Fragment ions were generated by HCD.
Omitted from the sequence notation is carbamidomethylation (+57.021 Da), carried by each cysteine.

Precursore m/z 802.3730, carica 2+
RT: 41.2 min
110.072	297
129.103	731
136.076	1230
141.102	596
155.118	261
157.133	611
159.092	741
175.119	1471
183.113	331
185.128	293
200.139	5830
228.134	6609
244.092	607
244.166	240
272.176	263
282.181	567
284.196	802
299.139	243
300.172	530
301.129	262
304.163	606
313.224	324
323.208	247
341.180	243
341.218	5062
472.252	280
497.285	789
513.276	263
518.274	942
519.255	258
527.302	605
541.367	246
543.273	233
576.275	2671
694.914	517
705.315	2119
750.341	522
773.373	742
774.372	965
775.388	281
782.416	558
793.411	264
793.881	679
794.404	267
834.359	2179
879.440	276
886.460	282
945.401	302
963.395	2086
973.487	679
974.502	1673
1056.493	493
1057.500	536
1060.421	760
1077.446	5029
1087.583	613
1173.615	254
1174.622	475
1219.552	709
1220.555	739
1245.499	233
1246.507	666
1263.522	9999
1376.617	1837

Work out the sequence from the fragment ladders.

A neutral mass of 1602.731 Da follows from the precursor at m/z 802.3730 with charge 2+.

y series | from C-terminus | start H2O + H+ (19.018):
y1 175.119: +156.101 = R
y2 304.163: +129.044 = E
y4 519.255: +215.092 = a gap that could be N + T, or Q + S
y5 576.275: +57.020 = G
y6 705.315: +129.040 = E
y7 834.359: +129.044 = E
y8 963.395: +129.036 = E
y9 1077.446: +114.051 = N
y10 1263.522: +186.076 = W
y11 1376.617: +113.095 = L/I
End of the y ladder to MH+: 227.12 = a gap that could be A + R, or L/I + N, or Q + V

The b series goes from the N-terminus, and its starting value is a proton (1.007):
b2 228.134: +227.127 = a gap that could be A + R, or L/I + N, or Q + V
b3 341.218: +113.084 = L/I
b4 527.302: +186.084 = W

Together the steps give <227.127>LWNEEEG<215.092>ER, with each open stretch written as its mass. L stands for leucine or isoleucine, which have the same mass.

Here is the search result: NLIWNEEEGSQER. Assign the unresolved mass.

NL weighs 227.127, for the gap of 227.127.
SQ weighs 215.091, for the gap of 215.092.
Total: 1602.727 Da calculated, 1602.731 Da from the precursor.

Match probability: 0.99
Fragment annotation: y1 = 175.12, y2 = 304.16, y4 = 519.26, y5 = 576.28, y6 = 705.32, y7 = 834.36, y8 = 963.40, y9 = 1077.45, y10 = 1263.52, y11 = 1376.62, b2 = 228.13, b3 = 341.22, b4 = 527.30, y8-H2O = 945.40, y9-NH3 = 1060.42, y10-H2O = 1245.50, y10-NH3 = 1246.51, b3-H2O = 323.21, a2 = 200.14, a3 = 313.22, internal NE = 244.09, internal IW-CO = 272.18, internal IW = 300.17, internal WN = 301.13, immonium W = 159.09